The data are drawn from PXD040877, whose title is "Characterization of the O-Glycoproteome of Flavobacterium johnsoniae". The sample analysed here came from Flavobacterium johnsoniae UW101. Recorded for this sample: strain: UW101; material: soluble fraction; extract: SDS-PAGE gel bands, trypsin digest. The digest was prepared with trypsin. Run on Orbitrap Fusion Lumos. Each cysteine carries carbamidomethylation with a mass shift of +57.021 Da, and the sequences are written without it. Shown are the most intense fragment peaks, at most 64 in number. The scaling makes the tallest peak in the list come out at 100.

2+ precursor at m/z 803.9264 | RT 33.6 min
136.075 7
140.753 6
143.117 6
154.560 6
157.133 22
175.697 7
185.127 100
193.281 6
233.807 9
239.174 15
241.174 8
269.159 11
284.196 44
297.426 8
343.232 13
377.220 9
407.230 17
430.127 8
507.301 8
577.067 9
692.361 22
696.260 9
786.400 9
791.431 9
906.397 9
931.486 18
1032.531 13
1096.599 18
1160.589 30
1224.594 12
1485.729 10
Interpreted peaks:
* 157.133 = a2
* 185.127 = b2
* 284.196 = b3
* 343.232 = y3-CH4SO
* 407.230 = y3
* 692.361 = y6
* 791.431 = y7
* 931.486 = y9-CH4SO
* 1032.531 = y10-CH4SO
* 1160.589 = y12-CH4SO
* 1224.594 = y12
Sequence: IAVVGATGM(ox)VGEVM(ox)LK
Certainty: highly likely
Chemical formula: C69H123N17O22S2 | Mass error: -5.4 ppm | Backbone bonds with an ion: 6 of 15 | Protein: Aspartate-semialdehyde dehydrogenase (asd, A5FKA9) | Residues: 3-18 | Residues the ladder does not order: I1-A2, G5-M9, G11-V13, M14-K16